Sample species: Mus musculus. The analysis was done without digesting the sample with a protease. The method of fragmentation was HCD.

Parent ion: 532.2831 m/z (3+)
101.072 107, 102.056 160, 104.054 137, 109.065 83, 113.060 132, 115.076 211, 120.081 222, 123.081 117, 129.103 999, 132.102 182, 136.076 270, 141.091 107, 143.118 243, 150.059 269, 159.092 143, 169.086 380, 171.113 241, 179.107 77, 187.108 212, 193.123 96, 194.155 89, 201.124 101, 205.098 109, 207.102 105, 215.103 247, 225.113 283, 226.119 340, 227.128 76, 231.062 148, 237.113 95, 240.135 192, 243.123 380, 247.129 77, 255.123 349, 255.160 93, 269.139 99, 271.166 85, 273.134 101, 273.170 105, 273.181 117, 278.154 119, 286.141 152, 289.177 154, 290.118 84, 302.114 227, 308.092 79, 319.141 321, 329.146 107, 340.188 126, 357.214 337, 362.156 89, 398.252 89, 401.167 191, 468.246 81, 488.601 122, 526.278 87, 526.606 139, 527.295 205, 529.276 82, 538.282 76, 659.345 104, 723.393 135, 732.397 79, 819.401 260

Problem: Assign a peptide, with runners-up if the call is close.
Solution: {"RIQEYEKQLEKM": "99%"}

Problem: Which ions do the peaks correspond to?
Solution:
mz,ion
150.06,y1
278.15,y2
398.25,b3
527.30,b4
819.40,b6
538.28,b8^2+
659.35,b10^2+
723.39,b11^2+
529.28,b8-H2O^2+
526.28,precursor-H2O^3+
526.61,precursor-NH3^3+
101.07,immonium Q
102.06,immonium E
104.05,immonium M
136.08,immonium Y

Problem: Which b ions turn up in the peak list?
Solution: b3, b4, b6, b8, b10 and b11.